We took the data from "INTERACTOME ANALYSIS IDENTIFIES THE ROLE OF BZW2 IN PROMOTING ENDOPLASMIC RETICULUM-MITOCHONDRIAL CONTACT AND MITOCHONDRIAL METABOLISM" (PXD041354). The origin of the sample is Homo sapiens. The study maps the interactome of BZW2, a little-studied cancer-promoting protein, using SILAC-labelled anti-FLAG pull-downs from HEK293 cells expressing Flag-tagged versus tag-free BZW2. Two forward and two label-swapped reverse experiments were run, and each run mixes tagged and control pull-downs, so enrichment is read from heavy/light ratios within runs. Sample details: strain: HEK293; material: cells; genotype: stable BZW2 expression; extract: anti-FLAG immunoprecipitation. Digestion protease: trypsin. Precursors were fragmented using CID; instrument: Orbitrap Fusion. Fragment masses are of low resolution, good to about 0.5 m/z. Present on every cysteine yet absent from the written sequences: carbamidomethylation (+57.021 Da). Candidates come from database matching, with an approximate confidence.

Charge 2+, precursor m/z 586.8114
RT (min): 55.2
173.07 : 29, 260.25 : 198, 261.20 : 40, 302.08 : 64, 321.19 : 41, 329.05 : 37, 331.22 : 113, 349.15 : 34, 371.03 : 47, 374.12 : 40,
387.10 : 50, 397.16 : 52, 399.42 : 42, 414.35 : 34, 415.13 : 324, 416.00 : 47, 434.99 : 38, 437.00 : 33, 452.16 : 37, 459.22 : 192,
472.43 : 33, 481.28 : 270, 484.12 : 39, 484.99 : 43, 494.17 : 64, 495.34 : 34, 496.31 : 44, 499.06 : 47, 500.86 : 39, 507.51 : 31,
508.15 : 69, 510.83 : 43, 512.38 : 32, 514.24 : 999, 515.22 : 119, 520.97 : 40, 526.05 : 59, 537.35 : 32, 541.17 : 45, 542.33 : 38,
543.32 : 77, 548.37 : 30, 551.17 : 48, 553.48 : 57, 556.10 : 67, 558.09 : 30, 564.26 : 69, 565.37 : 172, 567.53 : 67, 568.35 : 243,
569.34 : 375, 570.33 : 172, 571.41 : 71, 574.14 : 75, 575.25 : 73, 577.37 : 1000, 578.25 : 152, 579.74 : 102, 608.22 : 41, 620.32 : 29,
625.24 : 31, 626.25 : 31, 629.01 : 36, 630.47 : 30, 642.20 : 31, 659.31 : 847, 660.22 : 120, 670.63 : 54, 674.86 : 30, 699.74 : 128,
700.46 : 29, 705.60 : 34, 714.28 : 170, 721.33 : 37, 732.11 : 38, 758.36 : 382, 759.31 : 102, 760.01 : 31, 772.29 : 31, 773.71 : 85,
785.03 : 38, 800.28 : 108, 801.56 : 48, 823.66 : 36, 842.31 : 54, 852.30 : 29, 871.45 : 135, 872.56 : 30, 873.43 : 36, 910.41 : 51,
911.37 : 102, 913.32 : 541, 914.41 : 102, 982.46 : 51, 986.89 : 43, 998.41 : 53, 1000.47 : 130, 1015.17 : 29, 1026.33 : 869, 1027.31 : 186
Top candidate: [Carbamyl]-EELVAEQALK (prob. 80%) / [Carbamyl]-EELVAEQAIK (prob. 5%)
Mass alone cannot separate the I and L versions.
Assignments, taking the likeliest candidate:
173.07  b1
260.25  y2
302.08  b2
331.22  y3
387.10  a3
397.16  b3-H2O
415.13  b3
416.00  b3 iso1
459.22  y4
514.24  b4
515.22  b4 iso1
577.37  precursor-H2O++
659.31  y6
660.22  y6 iso1
714.28  b6
758.36  y7
759.31  y7 iso1
842.31  b7
871.45  y8
872.56  y8 iso1
913.32  b8
914.41  b8 iso1
982.46  y9-H2O
1000.47  y9
1026.33  b9
1027.31  b9 iso1